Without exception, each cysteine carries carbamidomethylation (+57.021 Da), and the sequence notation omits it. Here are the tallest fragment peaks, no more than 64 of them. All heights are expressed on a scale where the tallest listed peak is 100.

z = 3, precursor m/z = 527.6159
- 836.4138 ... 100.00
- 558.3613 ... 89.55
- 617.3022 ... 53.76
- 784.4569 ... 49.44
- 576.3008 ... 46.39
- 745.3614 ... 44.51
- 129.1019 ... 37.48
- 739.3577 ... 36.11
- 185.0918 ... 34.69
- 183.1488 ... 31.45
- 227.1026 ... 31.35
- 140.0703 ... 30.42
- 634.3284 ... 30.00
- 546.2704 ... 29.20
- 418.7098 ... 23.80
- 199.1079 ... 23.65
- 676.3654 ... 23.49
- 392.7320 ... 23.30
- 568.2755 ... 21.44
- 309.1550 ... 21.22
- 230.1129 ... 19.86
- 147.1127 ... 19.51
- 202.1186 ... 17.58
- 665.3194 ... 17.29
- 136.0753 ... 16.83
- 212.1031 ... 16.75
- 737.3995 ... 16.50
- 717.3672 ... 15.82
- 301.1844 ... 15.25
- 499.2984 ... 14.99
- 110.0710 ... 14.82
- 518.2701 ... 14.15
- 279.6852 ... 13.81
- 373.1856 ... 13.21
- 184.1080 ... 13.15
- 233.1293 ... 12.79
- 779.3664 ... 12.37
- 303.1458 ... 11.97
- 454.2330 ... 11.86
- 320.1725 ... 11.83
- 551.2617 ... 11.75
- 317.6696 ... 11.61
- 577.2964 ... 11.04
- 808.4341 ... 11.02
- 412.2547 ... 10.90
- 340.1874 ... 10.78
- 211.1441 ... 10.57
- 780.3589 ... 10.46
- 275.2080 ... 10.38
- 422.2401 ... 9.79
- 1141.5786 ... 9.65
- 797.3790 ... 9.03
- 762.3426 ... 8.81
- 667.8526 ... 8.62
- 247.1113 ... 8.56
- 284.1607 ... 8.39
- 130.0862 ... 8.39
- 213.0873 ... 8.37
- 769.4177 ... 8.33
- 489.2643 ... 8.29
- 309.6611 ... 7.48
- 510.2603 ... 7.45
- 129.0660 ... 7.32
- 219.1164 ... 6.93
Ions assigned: y1-H2O = 129.1019, y1-NH3 = 130.0862, y1 = 147.1127, a2 = 202.1186, b2-H2O = 212.1031, b2-NH3 = 213.0873, b2 = 230.1129, y2 = 275.2080, y5^2+ = 279.6852, internal PSV = 284.1607, b3-H2O = 309.1550, internal PIE = 340.1874, y7^2+ = 392.7320, internal PSVK = 412.2547, b4-H2O = 422.2401, internal PIEN = 454.2330, y5 = 558.3613, internal PIENN = 568.2755, b6-H2O = 665.3194, y12-NH3^2+ = 667.8526, y12^2+ = 676.3654, b7-H2O = 779.3664, b7-NH3 = 780.3589, y7 = 784.4569, b7 = 797.3790, y10 = 1141.5786
Candidate sequences:
1. QTPIENNPEPSVKK (90%)
Monoisotopic mass: 1579.8206 Da
Matched intensity: 38%
Cleavages seen: 6 of 13
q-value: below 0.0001
From protein: Ankyrin repeat and sterile alpha motif domain-containing protein 1B (Anks1b, Q8BIZ1)
Protein positions: 650-663
Taxon: Mus musculus

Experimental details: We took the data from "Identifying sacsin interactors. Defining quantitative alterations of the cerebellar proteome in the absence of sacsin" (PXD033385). Species in the dataset: Homo sapiens and Mus musculus. Sample conditions: strain: C57BL/6; material: cerebellum; genotype: wild type; extract: whole tissue lysate (8 M urea); method: Orbitrap Exploris 480. Proteins were subjected to digestion with trypsin. Fragmentation: HCD.